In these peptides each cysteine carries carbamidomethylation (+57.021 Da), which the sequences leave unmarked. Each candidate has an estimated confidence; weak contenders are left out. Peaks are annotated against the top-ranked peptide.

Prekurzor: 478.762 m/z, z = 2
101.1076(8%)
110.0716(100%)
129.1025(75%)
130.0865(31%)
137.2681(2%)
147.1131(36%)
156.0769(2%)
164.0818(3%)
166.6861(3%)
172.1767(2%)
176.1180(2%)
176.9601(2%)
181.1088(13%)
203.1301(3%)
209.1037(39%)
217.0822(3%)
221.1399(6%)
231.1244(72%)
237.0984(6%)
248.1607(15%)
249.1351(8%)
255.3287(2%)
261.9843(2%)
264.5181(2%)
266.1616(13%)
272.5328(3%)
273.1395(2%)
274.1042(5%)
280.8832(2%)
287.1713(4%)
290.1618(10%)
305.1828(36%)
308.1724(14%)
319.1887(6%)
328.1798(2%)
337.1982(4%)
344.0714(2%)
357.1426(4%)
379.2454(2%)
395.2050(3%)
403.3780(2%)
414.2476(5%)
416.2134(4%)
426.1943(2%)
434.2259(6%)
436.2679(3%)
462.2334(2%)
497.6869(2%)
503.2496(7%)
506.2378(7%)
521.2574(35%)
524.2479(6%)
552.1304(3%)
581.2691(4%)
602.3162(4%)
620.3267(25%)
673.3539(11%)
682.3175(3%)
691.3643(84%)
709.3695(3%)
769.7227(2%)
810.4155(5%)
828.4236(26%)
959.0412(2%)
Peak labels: 101.11: a1; 110.07: imm(H); 129.10: y1-H2O; 130.09: y1-NH3; 147.11: y1; 209.10: y4-NH3²⁺; 217.08: int(SE); 248.16: y2; 249.14: b2-NH3; 266.16: b2; 274.10: int(SEG); 287.17: y3-H2O; 305.18: y3; 308.17: int(HAV); 319.19: b3-H2O; 337.20: b3; 395.21: int(HAVS); 416.21: y4-H2O; 434.23: y4; 436.27: b4; 503.25: y5-H2O; 521.26: y5; 602.32: y6-H2O; 620.33: y6; 673.35: y7-H2O; 691.36: y7; 709.37: b7; 810.42: b8; 828.42: y8
Top candidate: KHAVSEGTK (prob. 99%)
Chemical formula: C40H69N13O14 | Monoisotopic mass: 955.5087 Da | Bond coverage: 8 of 8 | Neutral mass: 955.509 Da | Residues whose order the peaks leave open: none

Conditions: The sample is from Homo sapiens. Conditions of this sample: clinical group: histologically normal; time: adult; material: natural killer cells; extract: basic reversed-phase peptide fractionation; method: basic reversed-phase fractionation, LTQ Orbitrap Velos; fraction: 05. Fragmentation = HCD.